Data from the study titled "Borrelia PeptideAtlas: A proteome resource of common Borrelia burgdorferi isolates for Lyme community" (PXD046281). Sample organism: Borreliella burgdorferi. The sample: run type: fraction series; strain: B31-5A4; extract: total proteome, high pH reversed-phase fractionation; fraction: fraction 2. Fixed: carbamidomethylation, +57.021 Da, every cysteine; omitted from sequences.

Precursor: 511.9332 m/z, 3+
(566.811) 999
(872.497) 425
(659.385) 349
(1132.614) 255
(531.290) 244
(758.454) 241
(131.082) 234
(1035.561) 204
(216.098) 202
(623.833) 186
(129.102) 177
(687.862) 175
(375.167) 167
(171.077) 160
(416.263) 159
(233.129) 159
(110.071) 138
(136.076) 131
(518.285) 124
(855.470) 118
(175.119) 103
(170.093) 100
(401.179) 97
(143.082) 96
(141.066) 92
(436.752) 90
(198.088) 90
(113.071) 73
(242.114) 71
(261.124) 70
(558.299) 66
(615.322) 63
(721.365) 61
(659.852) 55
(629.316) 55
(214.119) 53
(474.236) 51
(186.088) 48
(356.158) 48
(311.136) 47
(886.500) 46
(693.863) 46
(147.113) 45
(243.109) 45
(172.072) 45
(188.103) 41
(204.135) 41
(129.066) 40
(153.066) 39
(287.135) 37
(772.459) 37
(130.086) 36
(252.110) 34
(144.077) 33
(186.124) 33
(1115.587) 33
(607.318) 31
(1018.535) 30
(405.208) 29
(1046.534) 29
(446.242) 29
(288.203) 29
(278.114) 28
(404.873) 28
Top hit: KSGEPYNILNRN[Deamidated]K
P(correct): 50%
Other possibilities: KSGEPYNILN[Deamidated]RNK [35%]
The fragments leave the site open.
Neutral mass: 1532.778 Da
Fragment annotation for the leading candidate: y9++ = 566.811 | y7 = 872.497 | y9 = 1132.614 | y6 = 758.454 | y8 = 1035.561 | y1-H2O = 129.102 | int. PYN = 375.167 | immonium Y = 136.076 | y8++ = 518.285 | y7-NH3 = 855.470 | y7++ = 436.752 | y9-NH3++ = 558.299 | y1 = 147.113 | y1-NH3 = 130.086 | y9-NH3 = 1115.587 | y8-NH3 = 1018.535